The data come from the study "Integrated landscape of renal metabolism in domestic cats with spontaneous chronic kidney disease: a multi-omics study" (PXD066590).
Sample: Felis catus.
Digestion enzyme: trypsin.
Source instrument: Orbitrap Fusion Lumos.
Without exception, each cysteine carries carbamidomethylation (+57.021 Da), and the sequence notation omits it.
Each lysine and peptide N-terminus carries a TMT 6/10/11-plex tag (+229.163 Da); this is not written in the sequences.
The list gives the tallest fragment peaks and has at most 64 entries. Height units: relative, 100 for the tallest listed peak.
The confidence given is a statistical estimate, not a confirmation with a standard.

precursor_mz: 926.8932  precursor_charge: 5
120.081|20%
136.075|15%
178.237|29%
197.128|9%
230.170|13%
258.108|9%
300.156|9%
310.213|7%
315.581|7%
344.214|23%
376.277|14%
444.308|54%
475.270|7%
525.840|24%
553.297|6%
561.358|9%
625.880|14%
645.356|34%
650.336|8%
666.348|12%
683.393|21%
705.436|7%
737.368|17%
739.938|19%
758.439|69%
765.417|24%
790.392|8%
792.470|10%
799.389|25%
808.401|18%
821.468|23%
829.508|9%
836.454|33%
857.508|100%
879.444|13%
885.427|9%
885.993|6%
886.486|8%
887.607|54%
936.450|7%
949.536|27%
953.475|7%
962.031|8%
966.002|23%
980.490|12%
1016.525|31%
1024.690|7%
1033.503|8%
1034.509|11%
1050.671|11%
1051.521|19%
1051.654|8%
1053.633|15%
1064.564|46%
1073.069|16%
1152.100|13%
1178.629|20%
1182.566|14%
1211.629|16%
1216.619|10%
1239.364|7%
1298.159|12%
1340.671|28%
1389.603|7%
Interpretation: NPFGLVPVLENSQGQLIYESAITCEYLDEAYPGKK
Chance of being right: 0.99
Modifications: only the fixed ones | Calculated mass: 4629.4285 Da | Error: +0.2 ppm | Intensity explained: 61% | Backbone bonds with an ion: 20 of 34 | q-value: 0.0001 | Neutral mass: 4629.430 Da | Residues the ladder does not order: P2-G4, P7-V8, L9-I17, S20-A21, P32-K34
Fragment annotation:
120.081 → imm. F
136.075 → imm. Y
197.128 → internal VP
230.170 → tag ion
310.213 → internal LVP
344.214 → b1
376.277 → y1
444.308 → y4²⁺
525.840 → y5²⁺
553.297 → internal PVLEN
561.358 → y6²⁺
625.880 → y7²⁺
645.356 → b4
683.393 → y8²⁺
739.938 → y9²⁺
758.439 → b5
821.468 → y10²⁺
829.508 → a6
857.508 → b6
885.993 → y11²⁺
887.607 → y4
966.002 → y12²⁺
1016.525 → y13²⁺
1050.671 → y5
1053.633 → b8
1064.564 → y14-NH3²⁺
1073.069 → y14²⁺
1152.100 → y16²⁺
1216.619 → y17²⁺
1298.159 → y18²⁺